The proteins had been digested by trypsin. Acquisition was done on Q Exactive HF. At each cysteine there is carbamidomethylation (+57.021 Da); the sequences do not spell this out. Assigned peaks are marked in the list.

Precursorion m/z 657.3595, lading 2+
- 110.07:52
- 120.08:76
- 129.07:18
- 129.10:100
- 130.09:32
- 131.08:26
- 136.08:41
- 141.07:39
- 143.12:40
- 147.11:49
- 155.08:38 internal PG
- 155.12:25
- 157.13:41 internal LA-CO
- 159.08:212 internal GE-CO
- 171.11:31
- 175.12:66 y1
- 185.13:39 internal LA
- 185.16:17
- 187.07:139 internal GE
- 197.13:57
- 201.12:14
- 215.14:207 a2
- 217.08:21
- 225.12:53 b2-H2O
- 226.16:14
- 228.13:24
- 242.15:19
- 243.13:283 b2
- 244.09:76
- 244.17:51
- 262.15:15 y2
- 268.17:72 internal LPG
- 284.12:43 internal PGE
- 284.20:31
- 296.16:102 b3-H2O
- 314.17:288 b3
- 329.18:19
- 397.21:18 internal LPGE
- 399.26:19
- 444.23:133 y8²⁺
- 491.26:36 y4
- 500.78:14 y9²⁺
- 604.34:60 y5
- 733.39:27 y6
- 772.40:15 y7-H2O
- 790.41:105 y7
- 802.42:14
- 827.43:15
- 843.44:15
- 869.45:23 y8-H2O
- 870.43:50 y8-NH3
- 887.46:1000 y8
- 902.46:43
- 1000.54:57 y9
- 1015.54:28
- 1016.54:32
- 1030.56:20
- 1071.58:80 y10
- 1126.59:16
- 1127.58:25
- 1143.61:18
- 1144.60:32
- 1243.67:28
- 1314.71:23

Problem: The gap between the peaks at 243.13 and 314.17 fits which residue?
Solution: That is a gap of 71.04, so it matches alanine (A) (residue mass 71.04).

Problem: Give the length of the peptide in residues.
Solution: Residues: 12.

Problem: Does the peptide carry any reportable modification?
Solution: No, nothing to report.

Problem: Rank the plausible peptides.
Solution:
- ELALPGELTQSR, probability 99%

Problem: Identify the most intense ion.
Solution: m/z 887.46 is due to y8, that is, the last 8 residues (PGELTQSR), charge 1+.

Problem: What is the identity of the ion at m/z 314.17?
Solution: The ion b3 gives the peak at m/z 314.17; it corresponds to the first 3 residues (ELA), charge 1+.